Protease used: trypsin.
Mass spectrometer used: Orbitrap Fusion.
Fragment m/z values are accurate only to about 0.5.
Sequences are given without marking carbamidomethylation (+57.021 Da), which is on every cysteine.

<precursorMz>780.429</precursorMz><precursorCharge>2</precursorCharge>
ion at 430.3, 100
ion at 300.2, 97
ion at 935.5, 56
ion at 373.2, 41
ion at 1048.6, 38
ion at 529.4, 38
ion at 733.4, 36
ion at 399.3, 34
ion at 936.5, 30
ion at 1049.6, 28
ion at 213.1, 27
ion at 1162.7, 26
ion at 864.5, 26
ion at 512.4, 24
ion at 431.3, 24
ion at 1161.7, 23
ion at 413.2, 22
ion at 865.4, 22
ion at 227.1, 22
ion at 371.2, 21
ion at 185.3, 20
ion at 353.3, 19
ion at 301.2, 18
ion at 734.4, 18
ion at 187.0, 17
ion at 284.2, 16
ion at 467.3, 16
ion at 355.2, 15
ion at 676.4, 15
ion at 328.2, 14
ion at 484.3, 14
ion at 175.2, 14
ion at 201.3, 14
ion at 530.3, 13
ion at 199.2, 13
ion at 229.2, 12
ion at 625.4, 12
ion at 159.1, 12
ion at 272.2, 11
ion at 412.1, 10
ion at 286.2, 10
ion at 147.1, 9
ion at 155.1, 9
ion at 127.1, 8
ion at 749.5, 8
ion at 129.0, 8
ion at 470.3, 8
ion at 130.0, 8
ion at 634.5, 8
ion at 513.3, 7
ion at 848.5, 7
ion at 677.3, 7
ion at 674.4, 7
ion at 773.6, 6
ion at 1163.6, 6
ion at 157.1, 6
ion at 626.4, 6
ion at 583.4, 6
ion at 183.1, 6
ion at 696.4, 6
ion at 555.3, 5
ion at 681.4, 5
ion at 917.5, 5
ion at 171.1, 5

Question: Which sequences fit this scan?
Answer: ADLVLLAMGFVGPEK, probability 0.99

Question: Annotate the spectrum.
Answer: 147.1 -> y1; 373.2 -> y3; 430.3 -> y4; 529.4 -> y5; 676.4 -> y6; 733.4 -> y7; 864.5 -> y8; 935.5 -> y9; 1048.6 -> y10; 1161.7 -> y11; 187.0 -> b2; 300.2 -> b3; 399.3 -> b4; 512.4 -> b5; 625.4 -> b6; 696.4 -> b7; 355.2 -> y3-H2O; 413.2 -> y4-NH3; 917.5 -> y9-H2O; 159.1 -> a2; 272.2 -> a3; 371.2 -> a4; 484.3 -> a5; 431.3 -> y4 isotope; 513.3 -> b5 isotope; 530.3 -> y5 isotope; 626.4 -> b6 isotope; 677.3 -> y6 isotope; 734.4 -> y7 isotope; 936.5 -> y9 isotope; 1049.6 -> y10 isotope

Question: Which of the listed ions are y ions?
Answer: y1, y3, y4, y5, y6, y7, y8, y9, y10 and y11.

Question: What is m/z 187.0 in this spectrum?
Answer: m/z 187.0 = b2; the first 2 residues (AD), charge 1+.

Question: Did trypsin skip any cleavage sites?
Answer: Zero missed sites.

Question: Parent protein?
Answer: Glutamate synthase, small subunit (MSMEG_6458, A0R683), residues 395 to 409.